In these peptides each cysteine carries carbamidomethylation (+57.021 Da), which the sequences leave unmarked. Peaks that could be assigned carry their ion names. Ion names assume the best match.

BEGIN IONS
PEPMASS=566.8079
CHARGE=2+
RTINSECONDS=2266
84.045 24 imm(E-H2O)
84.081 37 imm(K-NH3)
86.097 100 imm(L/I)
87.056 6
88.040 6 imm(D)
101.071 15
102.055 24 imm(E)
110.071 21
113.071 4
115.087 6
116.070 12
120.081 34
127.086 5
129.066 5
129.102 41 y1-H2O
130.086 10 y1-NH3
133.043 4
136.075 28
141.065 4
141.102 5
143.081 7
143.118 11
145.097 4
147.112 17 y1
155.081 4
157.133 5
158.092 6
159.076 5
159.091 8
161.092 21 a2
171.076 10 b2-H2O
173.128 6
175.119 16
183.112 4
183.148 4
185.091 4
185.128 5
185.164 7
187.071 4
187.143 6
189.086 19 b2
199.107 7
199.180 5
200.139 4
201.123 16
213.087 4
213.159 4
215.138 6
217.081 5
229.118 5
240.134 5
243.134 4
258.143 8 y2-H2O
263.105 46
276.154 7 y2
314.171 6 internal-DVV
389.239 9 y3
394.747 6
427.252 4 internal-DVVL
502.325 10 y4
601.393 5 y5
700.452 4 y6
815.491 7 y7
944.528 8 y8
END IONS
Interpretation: TSEDVVLLEK
ID confidence: 99%
Modifications: none; Elemental formula: C49H85N11O19; Theoretical neutral mass: 1131.6023 Da; Matched intensity: 50%; Bond coverage: 8 of 9; Source protein: Digalactosyldiacylglycerol synthase (PTTT1_LOCUS4806, A0A8J9S040); Measured neutral mass: 1131.601 Da; Order taken from the database: T1-S2

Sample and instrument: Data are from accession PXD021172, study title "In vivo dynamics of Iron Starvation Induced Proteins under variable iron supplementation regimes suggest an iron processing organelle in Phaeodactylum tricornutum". Organism: Phaeodactylum tricornutum. Recorded for this sample: material: cells. The peptides result from digestion with trypsin. The instrument in this experiment was Q Exactive Plus.